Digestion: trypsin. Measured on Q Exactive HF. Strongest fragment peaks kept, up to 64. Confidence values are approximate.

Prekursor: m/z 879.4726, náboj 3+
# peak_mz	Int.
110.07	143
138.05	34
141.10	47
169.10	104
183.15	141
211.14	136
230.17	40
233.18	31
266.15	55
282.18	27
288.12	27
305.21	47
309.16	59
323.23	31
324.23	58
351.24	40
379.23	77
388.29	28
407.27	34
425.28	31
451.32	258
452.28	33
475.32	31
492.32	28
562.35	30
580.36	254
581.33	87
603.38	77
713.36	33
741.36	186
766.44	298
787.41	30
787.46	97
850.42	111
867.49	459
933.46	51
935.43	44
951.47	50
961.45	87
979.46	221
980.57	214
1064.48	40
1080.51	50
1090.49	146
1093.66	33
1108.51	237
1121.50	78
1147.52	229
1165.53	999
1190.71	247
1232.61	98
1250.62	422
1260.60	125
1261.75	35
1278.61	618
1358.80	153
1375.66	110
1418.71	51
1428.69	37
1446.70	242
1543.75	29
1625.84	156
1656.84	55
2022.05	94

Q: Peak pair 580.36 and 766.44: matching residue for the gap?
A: The gap is 186.08, which matches tryptophan (W), residue mass 186.08.

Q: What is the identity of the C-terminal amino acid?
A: Lysine (K)

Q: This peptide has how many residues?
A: The peptide is 17 residues long.

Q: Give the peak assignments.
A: 451.32 = y1 +K[TMTpro], 580.36 = y2 +E, 766.44 = y3 +W, 867.49 = y4 +T, 980.57 = y5 +I, 1093.66 = y6 +I, 1190.71 = y7 +P, 1261.75 = y8 +A, 1358.80 = y9 +P, 452.28 = b1 +[TMTpro]-F, 581.33 = b2 +E, 741.36 = b3 +C[Carbamidomethyl], 979.46 = b5 +HT, 1108.51 = b6 +E, 1165.53 = b7 +G, 1278.61 = b8 +L, 1375.66 = b9 +P, 1446.70 = b10 +A, 1543.75 = b11 +P, 1656.84 = b12 +I, 562.35 = y2-18, 961.45 = b5-18, 1090.49 = b6-18, 1147.52 = b7-18, 1260.60 = b8-18, 1428.69 = b10-18, 713.36 = a3, 951.47 = a5, 1080.51 = a6, 1250.62 = a8, 1418.71 = a10, 141.10 = internal-PA-28, 169.10 = internal-PA, 183.15 = internal-LP-28, 211.14 = internal-LP, 266.15 = internal-PAP, 282.18 = internal-LPA, 288.12 = internal-TEG, 324.23 = internal-PII, 379.23 = internal-LPAP, 425.28 = internal-PIIT, 492.32 = internal-PAPII, 110.07 = H immonium, 305.21 = cleaved tag

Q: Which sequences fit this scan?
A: [TMTpro]-FEC[Carbamidomethyl]HTEGLPAPIITWEK[TMTpro]
Chance of being right: 0.99

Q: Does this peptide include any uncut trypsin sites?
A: No.

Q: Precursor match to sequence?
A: Theory gives m/z 879.4728; the error is then -0.2 ppm.

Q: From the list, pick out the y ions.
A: y1, y2, y3, y4, y5, y6, y7, y8 and y9.